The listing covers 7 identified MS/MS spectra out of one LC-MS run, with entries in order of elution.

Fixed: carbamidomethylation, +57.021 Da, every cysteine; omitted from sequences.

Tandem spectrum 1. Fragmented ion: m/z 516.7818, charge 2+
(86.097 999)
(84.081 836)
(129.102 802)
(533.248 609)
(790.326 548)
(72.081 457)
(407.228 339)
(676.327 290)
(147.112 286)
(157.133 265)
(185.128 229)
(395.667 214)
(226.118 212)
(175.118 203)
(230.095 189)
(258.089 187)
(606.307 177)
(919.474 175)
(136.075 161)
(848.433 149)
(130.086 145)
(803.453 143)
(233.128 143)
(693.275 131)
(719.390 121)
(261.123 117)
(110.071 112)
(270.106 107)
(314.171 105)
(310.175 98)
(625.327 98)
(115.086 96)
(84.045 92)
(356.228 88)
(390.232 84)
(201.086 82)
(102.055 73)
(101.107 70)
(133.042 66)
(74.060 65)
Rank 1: LAELTDKDK
Confidence: 99%
Mass error: -0.8 ppm; Protein's organism: Mytilus edulis
Peaks accounted for: y1 +K (147.112), y3 +KD (390.232), y5 +TD (606.307), y6 +L (719.390), y7 +E (848.433), y8 +A (919.474), b2 +LA (185.128), b3 +E (314.171), y1-H2O (129.102), y1-NH3 (130.086), a2 (157.133), T immonium (74.060), E-H2O immonium (84.045), K-NH3 immonium (84.081), L/I immonium (86.097), K immonium (101.107), E immonium (102.055)

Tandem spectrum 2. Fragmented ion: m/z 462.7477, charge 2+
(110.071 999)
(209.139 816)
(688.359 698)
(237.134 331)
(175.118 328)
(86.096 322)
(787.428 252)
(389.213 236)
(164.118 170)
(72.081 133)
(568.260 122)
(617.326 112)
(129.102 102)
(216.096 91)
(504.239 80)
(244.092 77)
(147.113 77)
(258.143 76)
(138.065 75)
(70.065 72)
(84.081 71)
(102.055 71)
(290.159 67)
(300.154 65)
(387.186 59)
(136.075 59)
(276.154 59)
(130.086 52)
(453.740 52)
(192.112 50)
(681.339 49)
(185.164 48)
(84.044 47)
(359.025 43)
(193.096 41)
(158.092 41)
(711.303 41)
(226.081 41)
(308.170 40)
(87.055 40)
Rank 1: HVALDVDR
Confidence: 99%
Mass error: -1.8 ppm; Protein's organism: Mytilus edulis
Peaks accounted for: y1 +R (175.118), y3 +VD (389.213), y4 +D (504.239), y5 +L (617.326), y6 +A (688.359), y7 +V (787.428), b2 +HV (237.134), b3 +A (308.170), y1-NH3 (158.092), b3-H2O (290.159), a2 (209.139), precursor-H2O(2+) (453.740), internal ALD (300.154), V immonium (72.081), L/I immonium (86.096), H immonium (110.071)

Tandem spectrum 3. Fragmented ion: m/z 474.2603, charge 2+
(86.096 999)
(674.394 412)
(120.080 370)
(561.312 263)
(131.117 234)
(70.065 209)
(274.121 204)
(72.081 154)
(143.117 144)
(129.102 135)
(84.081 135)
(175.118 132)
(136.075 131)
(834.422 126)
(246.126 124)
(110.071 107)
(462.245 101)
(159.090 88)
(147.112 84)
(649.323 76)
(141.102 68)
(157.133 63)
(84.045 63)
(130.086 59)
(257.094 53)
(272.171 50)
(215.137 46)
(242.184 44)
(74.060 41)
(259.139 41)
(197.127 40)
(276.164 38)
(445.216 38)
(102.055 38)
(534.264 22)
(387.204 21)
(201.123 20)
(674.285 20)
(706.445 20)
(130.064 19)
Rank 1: LCIVWTR
Confidence: 99%
Mass error: +0.2 ppm; Protein's organism: Mytilus edulis
Peaks accounted for: y1 +R (175.118), y2 +T (276.164), y3 +W (462.245), y4 +V (561.312), y5 +I (674.394), y6 +C (834.422), b2 +LC (274.121), b3 +I (387.204), y2-NH3 (259.139), y3-NH3 (445.216), a2 (246.126), V immonium (72.081), T immonium (74.060), L/I immonium (86.096), W immonium (159.090)

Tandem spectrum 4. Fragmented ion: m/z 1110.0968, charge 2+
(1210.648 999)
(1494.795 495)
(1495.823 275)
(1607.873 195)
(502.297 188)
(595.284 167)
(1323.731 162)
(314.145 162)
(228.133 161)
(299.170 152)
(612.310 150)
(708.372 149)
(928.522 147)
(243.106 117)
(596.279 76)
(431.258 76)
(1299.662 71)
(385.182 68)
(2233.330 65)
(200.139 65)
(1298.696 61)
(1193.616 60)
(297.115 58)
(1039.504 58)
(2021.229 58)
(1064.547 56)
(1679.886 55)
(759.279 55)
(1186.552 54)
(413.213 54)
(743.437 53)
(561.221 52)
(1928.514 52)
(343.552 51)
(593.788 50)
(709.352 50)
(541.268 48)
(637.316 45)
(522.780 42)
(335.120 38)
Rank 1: NLANQAIGNLPNAANQLAGNIK
Confidence: 99%
Mass error: -1.3 ppm
Peaks accounted for: y4 (431.258), y5 +A (502.297), y7 +QL (743.437), y9 +AN (928.522), y12 +PNA (1210.648), y13 +L (1323.731), y15 +GN (1494.795), y16 +I (1607.873), b2 +NL (228.133), b3 +A (299.170), b4 +N (413.213), b5 +Q (541.268), b6 +A (612.310), y12-NH3 (1193.616), b6-NH3 (595.284), b7-NH3 (708.372), a2 (200.139), internal NQ (243.106), internal ANQ (314.145), internal ANQA (385.182), internal PNAANQ (596.279)

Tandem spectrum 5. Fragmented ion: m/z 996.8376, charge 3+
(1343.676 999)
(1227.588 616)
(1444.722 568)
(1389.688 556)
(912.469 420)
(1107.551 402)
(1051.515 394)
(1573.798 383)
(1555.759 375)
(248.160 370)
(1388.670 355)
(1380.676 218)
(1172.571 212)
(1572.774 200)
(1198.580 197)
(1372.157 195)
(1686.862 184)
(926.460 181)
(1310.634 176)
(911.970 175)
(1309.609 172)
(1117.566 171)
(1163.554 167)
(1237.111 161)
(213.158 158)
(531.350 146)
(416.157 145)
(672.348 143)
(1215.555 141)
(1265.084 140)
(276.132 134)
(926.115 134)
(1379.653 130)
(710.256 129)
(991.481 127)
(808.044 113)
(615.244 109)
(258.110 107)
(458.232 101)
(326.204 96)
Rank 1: VLGTFQEIYDHIQTPEEERGDLAVTK
Confidence: 90%
Mass error: +1.1 ppm; Protein's organism: Mytilus edulis
Peaks accounted for: y2 +TK (248.160), y5 +LAV (531.350), y10 (1117.566), y12 +PE (1343.676), y12(2+) (672.348), y13 +T (1444.722), y14 +Q (1572.774), y16(2+) +HI (911.970), y19(2+) +IYD (1107.551), y24(2+) (1388.670), y24(3+) (926.115), b2 +VL (213.158), y14-NH3 (1555.759), y21-NH3(2+) (1227.588), y24-H2O(2+) (1379.653), b20-NH3(2+) (1163.554), internal QE (258.110), internal FQ (276.132), internal YDH (416.157)

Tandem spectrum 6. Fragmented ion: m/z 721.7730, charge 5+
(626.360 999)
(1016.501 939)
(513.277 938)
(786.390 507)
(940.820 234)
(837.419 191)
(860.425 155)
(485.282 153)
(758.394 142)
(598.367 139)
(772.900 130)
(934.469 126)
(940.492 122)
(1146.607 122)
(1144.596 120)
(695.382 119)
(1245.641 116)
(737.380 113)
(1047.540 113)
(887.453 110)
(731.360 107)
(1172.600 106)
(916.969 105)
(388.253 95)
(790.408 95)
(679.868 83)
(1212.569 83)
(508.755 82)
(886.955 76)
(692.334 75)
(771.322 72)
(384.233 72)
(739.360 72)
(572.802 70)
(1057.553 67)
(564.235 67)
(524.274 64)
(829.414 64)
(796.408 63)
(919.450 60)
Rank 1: RLNELCPEAEHKLEIVEADLTKPESWEAAVK
Confidence: 99%
Mass error: +1.2 ppm; Protein's organism: Mytilus edulis
Peaks accounted for: y4 (388.253), y7 +SWE (790.408), y8 +E (919.450), y9 +P (1016.501), y9(2+) (508.755), y10 +K (1144.596), y10(2+) (572.802), y11 +T (1245.641), y12(2+) +L (679.868), y13(2+) +D (737.380), y14(2+) +A (772.900), y15(2+) +E (837.419), y16(2+) +V (886.955), y25(3+) (940.492), b3 +RLN (384.233), b4 +E (513.277), b5 +L (626.360), b6 +C (786.390), b10 (1212.569), b12(2+) +HK (739.360), b14(2+) +LE (860.425), b15(2+) +I (916.969), a4 (485.282), a5 (598.367), a6 (758.394), internal PEAEHK (692.334), y16(2+) iso1 (887.453), y25(3+) iso1 (940.820)

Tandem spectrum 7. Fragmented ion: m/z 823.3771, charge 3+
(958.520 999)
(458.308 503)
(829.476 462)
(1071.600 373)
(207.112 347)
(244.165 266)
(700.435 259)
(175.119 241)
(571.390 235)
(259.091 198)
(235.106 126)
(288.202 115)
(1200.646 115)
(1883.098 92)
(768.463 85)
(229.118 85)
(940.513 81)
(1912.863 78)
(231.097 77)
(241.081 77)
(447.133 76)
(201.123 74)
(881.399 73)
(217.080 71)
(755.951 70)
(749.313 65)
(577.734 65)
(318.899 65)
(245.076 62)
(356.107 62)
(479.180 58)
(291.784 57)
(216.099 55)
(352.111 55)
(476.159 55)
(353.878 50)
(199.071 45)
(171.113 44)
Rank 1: SFEDESDVTEEEIEEELGIIR
Confidence: 99%
Mass error: -1.3 ppm; Protein's organism: Mytilus edulis
Peaks accounted for: y1 +R (175.119), y2 +I (288.202), y4 +GI (458.308), y5 +L (571.390), y6 +E (700.435), y7 +E (829.476), y8 +E (958.520), y9 +I (1071.600), y10 +E (1200.646), b2 +SF (235.106), b4 +ED (479.180), y8-H2O (940.513), a2 (207.112), internal LG (171.113), internal ES-H2O (199.071), internal VT (201.123), internal ES (217.080), internal TE (231.097), internal EE-H2O (241.081), internal ED (245.076), internal EE (259.091), internal DESD (447.133)

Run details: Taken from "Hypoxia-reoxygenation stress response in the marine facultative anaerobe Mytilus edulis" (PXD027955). Material from Mytilus edulis was analysed. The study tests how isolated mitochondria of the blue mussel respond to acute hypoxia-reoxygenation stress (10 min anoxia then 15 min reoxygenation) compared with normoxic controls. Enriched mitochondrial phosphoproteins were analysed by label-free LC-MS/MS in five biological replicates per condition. Sample details: material: digestive gland mitochondria; extract: phosphoprotein enrichment; treatment: normoxic control. enzyme=trypsin. The spectra were recorded on Q Exactive.